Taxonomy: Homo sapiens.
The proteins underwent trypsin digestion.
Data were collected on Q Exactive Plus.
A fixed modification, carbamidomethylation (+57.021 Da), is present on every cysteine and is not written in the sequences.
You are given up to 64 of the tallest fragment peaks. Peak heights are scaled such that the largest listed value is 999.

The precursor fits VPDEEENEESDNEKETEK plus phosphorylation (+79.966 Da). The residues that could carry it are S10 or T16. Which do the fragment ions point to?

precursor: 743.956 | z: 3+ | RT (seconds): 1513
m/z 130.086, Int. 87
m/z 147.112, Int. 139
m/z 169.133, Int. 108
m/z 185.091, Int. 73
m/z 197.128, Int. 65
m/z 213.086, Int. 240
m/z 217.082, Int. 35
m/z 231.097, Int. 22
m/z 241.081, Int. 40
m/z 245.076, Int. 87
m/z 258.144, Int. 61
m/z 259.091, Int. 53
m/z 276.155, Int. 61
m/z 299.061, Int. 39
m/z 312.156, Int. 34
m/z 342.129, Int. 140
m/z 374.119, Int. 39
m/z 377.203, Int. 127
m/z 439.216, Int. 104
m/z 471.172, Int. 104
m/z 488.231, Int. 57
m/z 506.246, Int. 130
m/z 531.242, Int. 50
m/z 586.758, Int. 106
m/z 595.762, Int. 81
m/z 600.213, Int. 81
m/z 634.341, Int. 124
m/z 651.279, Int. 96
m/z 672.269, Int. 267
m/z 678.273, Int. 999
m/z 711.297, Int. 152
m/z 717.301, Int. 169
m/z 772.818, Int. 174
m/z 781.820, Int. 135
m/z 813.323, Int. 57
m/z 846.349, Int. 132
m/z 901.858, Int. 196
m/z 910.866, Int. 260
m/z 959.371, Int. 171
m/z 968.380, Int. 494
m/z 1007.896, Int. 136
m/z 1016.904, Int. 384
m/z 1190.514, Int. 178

Modification site S10, peptide VPDEEENEES[Phospho]DNEKETEK. It is S10, and not T16, that fits y3 at 377.203, y4 at 506.246 and y5 at 634.341.

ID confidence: 99%
Annotated peaks: y16-98^2 (968.38) | y17-98^2 (1016.90) | y15-98^2 (910.87) | internal PD (213.09) | y10-98 (1190.51) | y12-98^2 (717.30) | parent-98^3 (711.30) | internal PDE (342.13) | y1 (147.11) | y13-98^2 (781.82) | y14-98^2 (846.35) | y4 (506.25) | y3 (377.20) | y5 (634.34) | a2 (169.13) | internal PDEE (471.17) | y7^2 (439.22) | y1-17 (130.09) | internal DE (245.08) | internal PDEEE (600.21) | y10-98^2 (595.76) | internal PD-28 (185.09) | b2 (197.13) | y2-18 (258.14) | y2 (276.16) | y4-18 (488.23) | b7 (813.32) | internal EE (259.09) | y9-98^2 (531.24) | internal EE-18 (241.08) | internal DEE (374.12) | internal DE-28 (217.08) | b3 (312.16) | internal ET (231.10)